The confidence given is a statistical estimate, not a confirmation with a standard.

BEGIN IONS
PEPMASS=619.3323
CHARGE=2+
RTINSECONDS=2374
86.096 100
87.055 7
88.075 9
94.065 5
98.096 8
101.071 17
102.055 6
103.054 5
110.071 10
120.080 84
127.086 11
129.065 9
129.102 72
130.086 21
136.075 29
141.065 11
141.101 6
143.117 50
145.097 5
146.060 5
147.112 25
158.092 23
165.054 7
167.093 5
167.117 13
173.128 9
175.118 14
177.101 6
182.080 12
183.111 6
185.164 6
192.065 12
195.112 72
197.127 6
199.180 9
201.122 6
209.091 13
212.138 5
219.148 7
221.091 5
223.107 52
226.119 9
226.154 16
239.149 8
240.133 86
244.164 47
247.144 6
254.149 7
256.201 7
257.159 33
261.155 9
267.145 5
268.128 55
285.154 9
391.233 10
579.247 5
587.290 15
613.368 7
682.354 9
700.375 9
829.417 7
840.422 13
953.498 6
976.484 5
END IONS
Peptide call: (cam)-QVIGTGSFFPK 30%
Precursor neutral mass: 1236.650 Da
Matched peaks: 86.10 is imm(L/I); 101.07 is imm(Q); 120.08 is imm(F); 129.10 is y1-H2O; 130.09 is y1-NH3; 147.11 is y1; 158.09 is a1; 226.15 is y2-H2O; 244.16 is y2; 257.16 is a2; 267.15 is b2-H2O; 268.13 is b2-NH3; 285.15 is b2; 391.23 is y3; 682.35 is y6; 829.42 is b8-H2O; 840.42 is y8; 953.50 is y9; 976.48 is b9-H2O

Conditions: Recorded for this sample: genotype: wild type. The protein sample was treated with trypsin for digestion. MS/MS fragmentation: HCD.